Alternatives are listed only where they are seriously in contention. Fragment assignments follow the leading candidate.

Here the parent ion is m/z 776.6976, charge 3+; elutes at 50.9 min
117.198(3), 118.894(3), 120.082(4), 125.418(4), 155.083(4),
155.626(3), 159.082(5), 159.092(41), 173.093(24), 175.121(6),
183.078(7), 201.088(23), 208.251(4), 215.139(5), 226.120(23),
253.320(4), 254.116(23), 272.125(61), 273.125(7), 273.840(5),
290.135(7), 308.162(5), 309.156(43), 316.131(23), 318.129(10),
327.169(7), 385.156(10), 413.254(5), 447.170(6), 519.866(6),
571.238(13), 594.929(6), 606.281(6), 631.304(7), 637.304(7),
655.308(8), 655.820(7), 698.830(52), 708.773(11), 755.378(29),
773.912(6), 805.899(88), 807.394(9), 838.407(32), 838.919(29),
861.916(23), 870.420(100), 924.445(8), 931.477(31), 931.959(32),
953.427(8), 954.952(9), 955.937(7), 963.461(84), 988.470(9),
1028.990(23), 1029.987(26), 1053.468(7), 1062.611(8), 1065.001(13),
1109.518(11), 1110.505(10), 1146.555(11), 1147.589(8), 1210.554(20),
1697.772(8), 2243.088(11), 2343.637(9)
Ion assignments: 175.121 y1, 838.407 y6, 953.427 y7, 1109.518 y9, 1210.554 y10, 655.308 y11++, 698.830 y12++, 755.378 y13++, 805.899 y14++, 870.420 y15++, 963.461 y16++, 1028.990 y17++, 201.088 b2, 272.125 b3, 1146.555 y10-CH4SO, 861.916 y15-NH3++, 954.952 y16-NH3++, 183.078 b2-H2O, 254.116 b3-H2O, 385.156 b4-H2O, 571.238 b5-H2O, 173.093 a2, 215.139 internal TL, 290.135 internal MW-CO, 316.131 internal WE, 318.129 internal MW, 447.170 internal MWE, 159.092 imm(W)
Candidates:
1. EAAMWETLSVTGVDKEM[Oxidation]MQR (confidence 60%)
2. EAAMWETLSVTGVDKEMM[Oxidation]QR (confidence 40%)
The doubt is over which residue is modified.
Protein: Dynein axonemal assembly factor 4 (DNAAF4, Q8WXU2)

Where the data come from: Sample source (organism): Homo sapiens. The protease here was trypsin. Fragmentation: HCD.